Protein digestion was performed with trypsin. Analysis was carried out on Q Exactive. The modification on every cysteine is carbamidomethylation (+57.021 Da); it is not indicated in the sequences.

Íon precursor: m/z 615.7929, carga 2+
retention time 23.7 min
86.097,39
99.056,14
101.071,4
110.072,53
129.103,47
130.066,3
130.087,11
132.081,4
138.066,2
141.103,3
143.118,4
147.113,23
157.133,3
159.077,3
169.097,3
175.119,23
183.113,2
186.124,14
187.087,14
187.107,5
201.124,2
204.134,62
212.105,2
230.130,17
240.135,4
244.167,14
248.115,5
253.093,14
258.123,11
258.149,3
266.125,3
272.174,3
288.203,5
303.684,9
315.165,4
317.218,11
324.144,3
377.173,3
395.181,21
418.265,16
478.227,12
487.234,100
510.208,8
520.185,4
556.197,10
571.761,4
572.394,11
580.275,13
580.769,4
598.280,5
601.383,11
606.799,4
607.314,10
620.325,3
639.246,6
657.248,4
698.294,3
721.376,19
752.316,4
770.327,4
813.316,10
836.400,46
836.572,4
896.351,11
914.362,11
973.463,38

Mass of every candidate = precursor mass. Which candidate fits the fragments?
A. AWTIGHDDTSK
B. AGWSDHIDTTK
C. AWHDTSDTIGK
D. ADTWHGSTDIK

C. Matching the b and y ions to the spectrum gives 5 for A, 2 for B, 16 for C and 3 for D.

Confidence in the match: near certain, 99%
Ions assigned: 147.113 is y1; 204.134 is y2; 317.218 is y3; 418.265 is y4; 620.325 is y6; 721.376 is y7; 836.400 is y8; 973.463 is y9; 487.234 is y9++; 580.275 is y10++; 258.123 is b2; 395.181 is b3; 510.208 is b4; 698.294 is b6; 813.316 is b7; 914.362 is b8; 129.103 is y1-H2O; 130.087 is y1-NH3; 186.124 is y2-H2O; 187.107 is y2-NH3; 258.149 is y5-H2O++; 478.227 is y9-H2O++; 571.761 is y10-NH3++; 377.173 is b3-H2O; 896.351 is b8-H2O; 230.130 is a2; 253.093 is int(HD); 324.144 is int(WH); 86.097 is immonium L/I; 110.072 is immonium H